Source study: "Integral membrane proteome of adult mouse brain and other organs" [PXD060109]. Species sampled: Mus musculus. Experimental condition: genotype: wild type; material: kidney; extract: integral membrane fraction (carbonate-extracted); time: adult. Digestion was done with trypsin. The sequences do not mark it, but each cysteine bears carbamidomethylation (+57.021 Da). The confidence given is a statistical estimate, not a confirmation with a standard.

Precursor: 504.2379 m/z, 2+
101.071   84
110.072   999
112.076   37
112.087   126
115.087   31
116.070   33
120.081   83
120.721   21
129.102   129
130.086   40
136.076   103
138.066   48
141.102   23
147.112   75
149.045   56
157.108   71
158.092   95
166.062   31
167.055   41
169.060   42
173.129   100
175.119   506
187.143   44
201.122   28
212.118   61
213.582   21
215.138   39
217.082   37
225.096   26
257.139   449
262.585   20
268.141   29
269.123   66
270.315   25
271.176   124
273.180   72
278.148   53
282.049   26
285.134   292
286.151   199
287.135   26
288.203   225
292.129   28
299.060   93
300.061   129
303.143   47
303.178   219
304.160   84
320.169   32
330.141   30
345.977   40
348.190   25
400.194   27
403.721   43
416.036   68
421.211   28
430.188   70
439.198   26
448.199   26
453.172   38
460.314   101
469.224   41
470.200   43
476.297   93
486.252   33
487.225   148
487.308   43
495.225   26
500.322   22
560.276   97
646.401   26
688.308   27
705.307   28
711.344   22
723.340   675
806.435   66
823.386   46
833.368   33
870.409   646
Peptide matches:
  HFYQEQR: 0.99
Mods: none | Monoisotopic mass: 1006.4621 Da | Explained intensity: 62% | Bond coverage: 5 of 6 | Observed mass: 1006.461 Da | Residues whose order the peaks leave open: Q4-E5
Peak labels: immonium Q at 101.071, immonium H at 110.072, immonium R-NH3 at 112.087, immonium F at 120.081, immonium Y at 136.076, y1-H2O at 157.108, y1-NH3 at 158.092, y1 at 175.119, a2 at 257.139, b2 at 285.134, y2-NH3 at 286.151, internal YQ at 292.129, y2 at 303.178, b3-H2O at 430.188, internal FYQ at 439.198, b3 at 448.199, prec-H2O²⁺ at 495.225, y4 at 560.276, b5 at 705.307, y5 at 723.340, b6 at 833.368, y6 at 870.409